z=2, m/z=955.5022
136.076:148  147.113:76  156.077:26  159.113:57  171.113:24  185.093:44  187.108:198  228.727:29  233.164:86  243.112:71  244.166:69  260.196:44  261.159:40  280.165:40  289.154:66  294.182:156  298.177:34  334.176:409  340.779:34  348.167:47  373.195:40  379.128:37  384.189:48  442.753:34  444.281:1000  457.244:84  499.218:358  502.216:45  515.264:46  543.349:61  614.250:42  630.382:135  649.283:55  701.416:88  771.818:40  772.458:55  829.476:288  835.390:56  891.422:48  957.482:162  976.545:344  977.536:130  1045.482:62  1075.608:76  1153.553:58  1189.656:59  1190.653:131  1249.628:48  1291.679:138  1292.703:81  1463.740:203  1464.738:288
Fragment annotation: y1 147.11, y2 260.20, y4 444.28, y5 543.35, y6 630.38, y7 701.42, y8 772.46, y9 829.48, y10 976.55, y11 1075.61, y13 1291.68, y15 1463.74, b2 187.11, b3 334.18, b8 835.39, a2 159.11, int(LG) 171.11, int(PS) 185.09, int(FL-CO) 233.16, int(FL) 261.16, int(PSL-H2O) 280.17, int(PSL) 298.18, y15 iso1 1464.74
Hits:
* SVFLGDTDVFGAASVPSLK (99%)
Modifications: none
Chemical formula: C87H136N20O28
Share of listed intensity explained: 63%
Cleavages seen: 14 of 18
Measured neutral mass: 1908.990 Da
Residues whose order the peaks leave open: S1-V2, G5-D6, T7-D8, P16-S17

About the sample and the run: Sample organism: Homo sapiens. The sample: material: peripheral blood mononuclear cell nuclear extract; treatment: none (nuclear proteome); extract: nuclear extract, FASP digest; method: label-free, SAX fractionation; fraction: SAX pH 4. Method used for fragmentation: HCD.